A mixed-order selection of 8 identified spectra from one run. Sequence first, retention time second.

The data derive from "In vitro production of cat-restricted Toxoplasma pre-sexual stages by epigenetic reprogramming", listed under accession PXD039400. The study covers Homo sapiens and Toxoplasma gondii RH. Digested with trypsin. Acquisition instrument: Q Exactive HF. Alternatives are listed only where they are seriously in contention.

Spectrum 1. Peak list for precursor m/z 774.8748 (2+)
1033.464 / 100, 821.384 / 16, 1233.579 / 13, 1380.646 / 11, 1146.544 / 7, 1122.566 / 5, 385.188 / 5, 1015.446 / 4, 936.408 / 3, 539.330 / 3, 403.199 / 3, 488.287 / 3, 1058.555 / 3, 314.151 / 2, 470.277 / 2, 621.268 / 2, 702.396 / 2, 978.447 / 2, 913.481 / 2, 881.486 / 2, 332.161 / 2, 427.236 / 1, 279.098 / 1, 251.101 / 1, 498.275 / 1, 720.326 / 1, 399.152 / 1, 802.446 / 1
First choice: APFSIPDTVGEMER [99%]
Peak assignments: 314.151: internal-PFS-H2O | 332.161: internal-PFS | 385.188: b4-H2O | 403.199: b4 | 498.275: b5-H2O | 621.268: y5 | 821.384: y7 | 936.408: y8 | 1015.446: y9-H2O | 1033.464: y9 | 1146.544: y10 | 1233.579: y11 | 1380.646: y12
Eluted at 157.6 min

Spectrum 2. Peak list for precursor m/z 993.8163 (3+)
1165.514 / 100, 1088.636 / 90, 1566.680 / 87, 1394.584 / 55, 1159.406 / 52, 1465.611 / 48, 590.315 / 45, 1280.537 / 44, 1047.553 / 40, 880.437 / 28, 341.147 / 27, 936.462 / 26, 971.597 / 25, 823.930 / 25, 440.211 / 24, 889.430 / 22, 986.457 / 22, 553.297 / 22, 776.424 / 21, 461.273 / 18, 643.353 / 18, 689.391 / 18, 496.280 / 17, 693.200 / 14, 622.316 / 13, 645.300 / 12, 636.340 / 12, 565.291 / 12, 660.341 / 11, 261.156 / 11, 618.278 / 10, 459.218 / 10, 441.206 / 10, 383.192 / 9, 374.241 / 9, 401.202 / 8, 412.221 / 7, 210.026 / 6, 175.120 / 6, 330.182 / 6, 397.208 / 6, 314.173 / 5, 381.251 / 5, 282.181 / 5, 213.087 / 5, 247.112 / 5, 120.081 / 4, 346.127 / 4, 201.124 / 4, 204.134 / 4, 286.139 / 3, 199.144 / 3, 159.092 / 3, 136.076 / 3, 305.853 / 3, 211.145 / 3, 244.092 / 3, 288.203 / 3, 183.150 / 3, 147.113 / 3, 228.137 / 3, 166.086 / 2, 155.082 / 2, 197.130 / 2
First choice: VVDSIFSLPDQVLTANDGDGC[+57.0215]SVESLGGK [99%]
Peak assignments: 120.081: imm(F) | 147.113: y1 | 183.150: internal-LP-CO | 199.144: b2 | 201.124: internal-SI | 204.134: y2 | 211.145: internal-LP | 213.087: internal-PD | 244.092: internal-DQ | 261.156: y3 | 314.173: b3 | 341.147: internal-PDQ | 374.241: y4 | 383.192: b4-H2O | 401.202: b4 | 461.273: y5 | 496.280: b5-H2O | 553.297: internal-PDQVL | 590.315: y6 | 643.353: b6-H2O | 689.391: y7 | 776.424: y8 | 889.430: y26^3 | 936.462: y9 | 1165.514: y12 | 1280.537: y13 | 1394.584: y14 | 1465.611: y15 | 1566.680: y16
Eluted at 275.1 min

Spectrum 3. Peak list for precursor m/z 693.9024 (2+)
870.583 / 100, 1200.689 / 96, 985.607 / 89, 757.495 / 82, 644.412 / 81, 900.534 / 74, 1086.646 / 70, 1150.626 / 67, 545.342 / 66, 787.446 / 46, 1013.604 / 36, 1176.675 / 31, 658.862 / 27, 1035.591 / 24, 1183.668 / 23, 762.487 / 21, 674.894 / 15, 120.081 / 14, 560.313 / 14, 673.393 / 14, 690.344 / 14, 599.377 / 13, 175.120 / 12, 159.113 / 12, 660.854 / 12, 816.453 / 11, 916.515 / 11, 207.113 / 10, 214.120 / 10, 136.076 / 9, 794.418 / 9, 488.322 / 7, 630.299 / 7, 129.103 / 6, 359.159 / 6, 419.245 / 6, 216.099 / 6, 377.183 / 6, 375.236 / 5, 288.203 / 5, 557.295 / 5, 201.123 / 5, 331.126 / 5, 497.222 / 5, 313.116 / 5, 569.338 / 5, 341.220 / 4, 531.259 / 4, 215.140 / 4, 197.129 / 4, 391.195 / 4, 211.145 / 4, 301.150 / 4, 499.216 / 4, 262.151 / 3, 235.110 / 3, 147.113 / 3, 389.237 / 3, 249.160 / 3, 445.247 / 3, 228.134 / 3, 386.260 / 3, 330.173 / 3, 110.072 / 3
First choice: SVNTDLLVGLLSR [99%]
Peak assignments: 159.113: a2 | 175.120: y1 | 201.123: internal-LS | 214.120: internal-VN | 216.099: internal-NT | 262.151: y2 | 301.150: b3 | 313.116: internal-NTD-H2O | 331.126: internal-NTD | 375.236: y3 | 488.322: y4 | 499.216: b5-H2O | 545.342: y5 | 644.412: y6 | 757.495: y7 | 870.583: y8 | 985.607: y9 | 1086.646: y10 | 1183.668: y11-NH3 | 1200.689: y11
Eluted at 251.2 min

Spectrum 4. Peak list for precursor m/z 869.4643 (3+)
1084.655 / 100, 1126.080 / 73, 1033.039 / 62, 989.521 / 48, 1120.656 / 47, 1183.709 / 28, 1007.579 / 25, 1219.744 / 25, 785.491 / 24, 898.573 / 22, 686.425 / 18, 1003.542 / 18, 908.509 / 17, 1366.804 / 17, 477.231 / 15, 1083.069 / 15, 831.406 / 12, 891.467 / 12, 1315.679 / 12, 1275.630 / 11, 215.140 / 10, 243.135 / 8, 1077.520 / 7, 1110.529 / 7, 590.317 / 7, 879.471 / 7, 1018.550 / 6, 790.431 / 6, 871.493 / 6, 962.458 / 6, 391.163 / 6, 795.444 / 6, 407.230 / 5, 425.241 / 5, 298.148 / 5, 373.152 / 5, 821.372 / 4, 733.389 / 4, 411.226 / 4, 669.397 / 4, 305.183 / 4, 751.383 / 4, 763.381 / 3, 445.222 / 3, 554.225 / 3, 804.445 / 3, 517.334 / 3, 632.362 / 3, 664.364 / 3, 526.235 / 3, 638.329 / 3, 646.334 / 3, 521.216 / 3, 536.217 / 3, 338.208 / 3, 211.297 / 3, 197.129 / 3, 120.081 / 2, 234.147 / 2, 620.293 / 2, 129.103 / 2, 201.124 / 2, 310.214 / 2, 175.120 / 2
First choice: ELISVSPVYFRPAEVESLLGDASK [99%]
Peak assignments: 120.081: imm(F) | 129.103: y1-H2O | 215.140: a2 | 234.147: y2 | 243.135: b2 | 305.183: y3 | 338.208: b3-H2O | 425.241: b4-H2O | 477.231: y5 | 590.317: y6 | 790.431: y8 | 891.467: y16^2 | 989.521: y18^2 | 1018.550: y10 | 1033.039: y19^2 | 1126.080: y21^2 | 1315.679: y13
Eluted at 296.0 min

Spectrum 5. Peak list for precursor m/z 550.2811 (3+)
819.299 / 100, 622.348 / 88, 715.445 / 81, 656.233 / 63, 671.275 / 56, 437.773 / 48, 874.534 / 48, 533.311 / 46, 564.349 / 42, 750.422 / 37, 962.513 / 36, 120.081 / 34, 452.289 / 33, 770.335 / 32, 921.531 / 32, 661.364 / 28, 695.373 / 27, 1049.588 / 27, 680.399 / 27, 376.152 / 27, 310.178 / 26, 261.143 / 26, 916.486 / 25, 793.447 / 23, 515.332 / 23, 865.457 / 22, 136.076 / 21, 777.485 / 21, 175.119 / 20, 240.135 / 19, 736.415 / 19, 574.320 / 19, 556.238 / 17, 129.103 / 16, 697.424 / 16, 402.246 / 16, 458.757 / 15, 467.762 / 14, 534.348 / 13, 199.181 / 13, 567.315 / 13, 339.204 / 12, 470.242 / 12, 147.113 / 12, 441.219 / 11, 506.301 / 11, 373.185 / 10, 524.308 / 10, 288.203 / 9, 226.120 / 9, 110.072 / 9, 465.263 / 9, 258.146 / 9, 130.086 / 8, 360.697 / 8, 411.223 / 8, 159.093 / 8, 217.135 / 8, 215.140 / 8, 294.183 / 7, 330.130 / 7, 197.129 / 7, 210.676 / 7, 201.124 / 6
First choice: LPQLLDQAVDDMYK [99%]
Peak assignments: 129.103: y1-H2O | 130.086: y1-NH3 | 136.076: imm(Y) | 147.113: y1 | 310.178: y2 | 339.204: b3 | 441.219: y3 | 452.289: b4 | 556.238: y4 | 671.275: y5 | 680.399: b6 | 770.335: y6
Further peaks fit a co-eluting peptide: ELAPYDPDWLYIR (3+, m/z 550.95): 175.119: y1 | 288.203: y2 | 411.223: b4 | 564.349: y4 | 865.457: y6 | 962.513: y7
Eluted at 220.4 min

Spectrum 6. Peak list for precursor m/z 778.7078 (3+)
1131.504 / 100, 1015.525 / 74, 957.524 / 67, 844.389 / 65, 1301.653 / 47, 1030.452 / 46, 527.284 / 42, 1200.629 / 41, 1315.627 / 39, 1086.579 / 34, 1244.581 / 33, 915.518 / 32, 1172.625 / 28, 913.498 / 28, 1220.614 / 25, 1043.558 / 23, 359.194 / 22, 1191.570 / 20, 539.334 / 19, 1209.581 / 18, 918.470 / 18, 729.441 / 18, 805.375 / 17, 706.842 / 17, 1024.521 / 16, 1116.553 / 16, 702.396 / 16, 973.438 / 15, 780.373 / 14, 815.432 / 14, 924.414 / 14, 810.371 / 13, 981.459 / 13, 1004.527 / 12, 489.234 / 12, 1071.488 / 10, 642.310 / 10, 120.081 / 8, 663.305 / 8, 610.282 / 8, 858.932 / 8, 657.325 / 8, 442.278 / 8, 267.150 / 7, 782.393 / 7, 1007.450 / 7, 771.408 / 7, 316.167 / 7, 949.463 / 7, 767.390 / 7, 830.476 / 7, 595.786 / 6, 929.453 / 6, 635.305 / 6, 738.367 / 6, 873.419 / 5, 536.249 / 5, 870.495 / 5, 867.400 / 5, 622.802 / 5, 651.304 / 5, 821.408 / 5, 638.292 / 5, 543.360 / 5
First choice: FFGPSHHFGGFTPLYDPAPDK [99%]
Peak assignments: 120.081: imm(F) | 267.150: a2 | 359.194: y3 | 489.234: internal-PLYD | 527.284: y5 | 536.249: b5 | 642.310: y6 | 651.304: b12-H2O^2 | 657.325: internal-PLYDPA | 663.305: internal-PSHHFG | 805.375: y7 | 810.371: b7 | 918.470: y8 | 1015.525: y9 | 1071.488: b10 | 1116.553: y10
Eluted at 159.6 min

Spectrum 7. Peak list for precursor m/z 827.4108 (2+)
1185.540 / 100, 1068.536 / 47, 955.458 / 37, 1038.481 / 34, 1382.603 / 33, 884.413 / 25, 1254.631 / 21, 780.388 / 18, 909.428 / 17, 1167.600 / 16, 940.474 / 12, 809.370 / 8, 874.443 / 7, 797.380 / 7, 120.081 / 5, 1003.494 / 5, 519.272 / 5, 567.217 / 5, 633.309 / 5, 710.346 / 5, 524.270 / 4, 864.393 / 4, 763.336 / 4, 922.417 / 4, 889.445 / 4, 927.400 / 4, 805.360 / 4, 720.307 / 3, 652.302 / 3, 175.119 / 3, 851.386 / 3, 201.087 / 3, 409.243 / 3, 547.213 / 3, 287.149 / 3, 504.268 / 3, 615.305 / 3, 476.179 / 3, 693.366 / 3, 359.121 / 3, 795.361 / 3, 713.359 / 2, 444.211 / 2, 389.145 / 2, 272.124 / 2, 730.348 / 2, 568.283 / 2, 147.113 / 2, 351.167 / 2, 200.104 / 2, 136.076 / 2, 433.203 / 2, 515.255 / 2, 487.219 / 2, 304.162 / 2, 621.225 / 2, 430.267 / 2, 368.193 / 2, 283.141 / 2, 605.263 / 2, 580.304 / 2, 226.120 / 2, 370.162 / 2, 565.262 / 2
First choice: GAAEASVLASSWDYVK [99%]
Peak assignments: 136.076: imm(Y) | 147.113: y1 | 200.104: b3 | 272.124: internal-AAE | 389.145: internal-SWD | 409.243: y3 | 476.179: internal-SSWD | 487.219: b6 | 524.270: y4 | 710.346: y5 | 797.380: y6 | 884.413: y7 | 955.458: y8 | 1068.536: y9 | 1167.600: y10 | 1254.631: y11
Eluted at 161.9 min

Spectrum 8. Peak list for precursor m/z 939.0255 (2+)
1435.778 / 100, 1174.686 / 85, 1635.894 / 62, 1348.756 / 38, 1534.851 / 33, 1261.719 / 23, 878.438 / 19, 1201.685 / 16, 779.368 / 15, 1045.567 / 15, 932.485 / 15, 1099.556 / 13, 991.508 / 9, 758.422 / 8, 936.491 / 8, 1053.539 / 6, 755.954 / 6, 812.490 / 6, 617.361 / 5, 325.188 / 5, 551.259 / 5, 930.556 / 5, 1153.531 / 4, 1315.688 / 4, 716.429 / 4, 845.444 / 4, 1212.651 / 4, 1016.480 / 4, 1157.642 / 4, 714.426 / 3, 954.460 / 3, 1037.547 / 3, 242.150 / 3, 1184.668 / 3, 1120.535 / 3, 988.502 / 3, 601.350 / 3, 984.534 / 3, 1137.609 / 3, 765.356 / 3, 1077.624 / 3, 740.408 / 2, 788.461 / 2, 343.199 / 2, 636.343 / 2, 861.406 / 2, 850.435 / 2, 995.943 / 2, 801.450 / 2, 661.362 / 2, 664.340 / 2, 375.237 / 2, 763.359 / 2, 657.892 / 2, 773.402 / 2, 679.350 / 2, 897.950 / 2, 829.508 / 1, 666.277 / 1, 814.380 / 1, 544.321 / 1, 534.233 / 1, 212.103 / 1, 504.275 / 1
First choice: IQTVSSSPFTLVLESLR [99%]
Peak assignments: 242.150: b2 | 325.188: b3-H2O | 343.199: b3 | 375.237: y3 | 504.275: y4 | 617.361: y5 | 716.429: y6 | 812.490: y7-NH3 | 829.508: y7 | 930.556: y8 | 1077.624: y9 | 1157.642: y10-NH3 | 1174.686: y10 | 1261.719: y11 | 1348.756: y12 | 1435.778: y13 | 1534.851: y14 | 1635.894: y15
Eluted at 335.7 min